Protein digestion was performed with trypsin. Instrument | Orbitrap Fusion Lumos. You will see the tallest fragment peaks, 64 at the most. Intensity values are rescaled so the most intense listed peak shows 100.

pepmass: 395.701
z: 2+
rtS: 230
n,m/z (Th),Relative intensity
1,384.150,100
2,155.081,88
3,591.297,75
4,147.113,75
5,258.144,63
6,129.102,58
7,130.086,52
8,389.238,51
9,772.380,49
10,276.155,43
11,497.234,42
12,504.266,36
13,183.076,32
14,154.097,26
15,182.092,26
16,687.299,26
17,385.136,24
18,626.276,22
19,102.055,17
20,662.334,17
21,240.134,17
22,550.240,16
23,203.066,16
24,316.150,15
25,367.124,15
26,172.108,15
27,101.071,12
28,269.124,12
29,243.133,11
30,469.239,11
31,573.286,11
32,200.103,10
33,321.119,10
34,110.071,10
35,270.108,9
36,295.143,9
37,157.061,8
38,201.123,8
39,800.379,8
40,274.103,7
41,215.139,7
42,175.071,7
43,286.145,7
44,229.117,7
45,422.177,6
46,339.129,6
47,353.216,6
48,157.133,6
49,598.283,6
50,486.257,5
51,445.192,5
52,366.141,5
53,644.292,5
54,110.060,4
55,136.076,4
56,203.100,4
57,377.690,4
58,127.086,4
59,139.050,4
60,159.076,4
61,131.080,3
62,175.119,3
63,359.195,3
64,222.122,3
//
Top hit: QASLDEK
Probability correct: 55%
Other contenders: QASDLEK (confidence 45%)
These differ by one swap of neighbours.
Observed mass: 789.387 Da
Marked peaks (best match):
101.07 → a1
102.06 → imm. E
129.10 → y1-H2O
130.09 → y1-NH3
131.08 → int AS-CO
147.11 → y1
159.08 → int AS
172.11 → a2
182.09 → b2-H2O
183.08 → b2-NH3
200.10 → b2
201.12 → int SL
229.12 → int LD
258.14 → y2-H2O
269.12 → b3-H2O
270.11 → b3-NH3
276.16 → y2
316.15 → int SLD
445.19 → int SLDE
486.26 → y4-H2O
497.23 → b5-H2O
504.27 → y4
573.29 → y5-H2O
591.30 → y5
626.28 → b6-H2O
644.29 → b6
662.33 → y6
Looks chimeric with: LAQALHQC[Carbamidomethyl]SR/3 at m/z 395.20, with y1 175.12, y3 422.18, y4 550.24, y5 687.30, y6 800.38